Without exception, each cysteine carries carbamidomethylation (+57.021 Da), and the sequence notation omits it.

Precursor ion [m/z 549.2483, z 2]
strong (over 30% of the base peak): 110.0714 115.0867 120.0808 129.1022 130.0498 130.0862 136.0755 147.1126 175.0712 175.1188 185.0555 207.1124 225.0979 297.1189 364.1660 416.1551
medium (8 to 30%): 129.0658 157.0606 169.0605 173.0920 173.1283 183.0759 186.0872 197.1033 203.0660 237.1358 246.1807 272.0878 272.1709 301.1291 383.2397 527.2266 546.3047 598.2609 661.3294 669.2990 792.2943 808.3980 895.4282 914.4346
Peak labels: 147.1126: y1 +K | 246.1807: y2 +V | 383.2397: y3 +H | 546.3047: y4 +Y | 661.3294: y5 +D | 808.3980: y6 +F | 895.4282: y7 +S | 203.0660: b2 +DS | 129.1022: y1-H2O | 130.0862: y1-NH3 | 185.0555: b2-H2O | 272.0878: b3-H2O | 175.0712: a2 | 237.1358: int. HV | 301.1291: int. YH | 416.1551: int. DYH | 110.0714: imm(H) | 120.0808: imm(F) | 136.0755: imm(Y)
Top candidate: DSSFDYHVK
Match confidence: 99%
Not ruled out: none found
PTMs: none; Formula: C49H68N12O17; Theoretical neutral mass: 1096.4825 Da; Precursor error: -0.4 ppm; Explained intensity: 59%; Cleavages seen: 7 of 8; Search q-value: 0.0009; Order not shown by the fragments: D1-S2

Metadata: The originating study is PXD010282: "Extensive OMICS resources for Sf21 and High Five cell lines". Species listed for the study: Spodoptera frugiperda and Trichoplusia ni. Recorded for this sample: strain: Sf21; material: cells; extract: tryptic peptides, high pH reversed-phase prefractionated; method: MaxQuant Andromeda peak list, HCD FTMS. Proteins were subjected to digestion with trypsin. The software merged each recognised isotope cluster into one peak at charge 1.